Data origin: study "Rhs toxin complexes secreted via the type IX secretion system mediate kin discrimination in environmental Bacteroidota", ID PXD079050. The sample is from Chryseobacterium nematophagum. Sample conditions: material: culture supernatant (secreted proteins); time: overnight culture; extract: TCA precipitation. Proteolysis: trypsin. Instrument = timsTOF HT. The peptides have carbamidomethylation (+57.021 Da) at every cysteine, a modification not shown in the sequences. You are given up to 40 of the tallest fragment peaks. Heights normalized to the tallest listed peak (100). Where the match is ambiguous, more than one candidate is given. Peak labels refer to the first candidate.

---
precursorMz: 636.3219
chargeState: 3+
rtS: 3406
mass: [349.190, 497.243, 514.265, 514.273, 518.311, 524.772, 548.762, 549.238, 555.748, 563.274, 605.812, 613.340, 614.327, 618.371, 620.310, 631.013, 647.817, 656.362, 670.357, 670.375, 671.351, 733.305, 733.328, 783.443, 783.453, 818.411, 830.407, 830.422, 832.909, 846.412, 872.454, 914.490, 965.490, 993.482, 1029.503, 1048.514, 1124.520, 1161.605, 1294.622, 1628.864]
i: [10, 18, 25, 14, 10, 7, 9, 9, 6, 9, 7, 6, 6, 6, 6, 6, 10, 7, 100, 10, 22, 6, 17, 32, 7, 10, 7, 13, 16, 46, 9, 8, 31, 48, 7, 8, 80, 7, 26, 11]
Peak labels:
mz,ion
514.265,y4
613.340,y5 +V
670.357,y6 +G
783.443,y7 +L
914.490,y8 +M
1628.864,y14
872.454,y15 2+ +D
549.238,b4
733.328,b6 +PS
846.412,b7 +L
993.482,b8 +F
497.243,b8 2+
1124.520,b9 +M
1294.622,b11 +LG
647.817,b11 2+
671.351,y12-NH3 2+
818.411,a7
965.490,a8
349.190,internal GYK
Candidate peptides:
* YDNRPSLFMLGVGYKF 0.99
Chemical formula: C90H131N21O23S
Share of listed intensity explained: 75%
Backbone bonds with an ion: 10 of 15
Observed mass: 1905.944 Da
Stretches of unproven order: N3-R4, P5-S6, G13-F16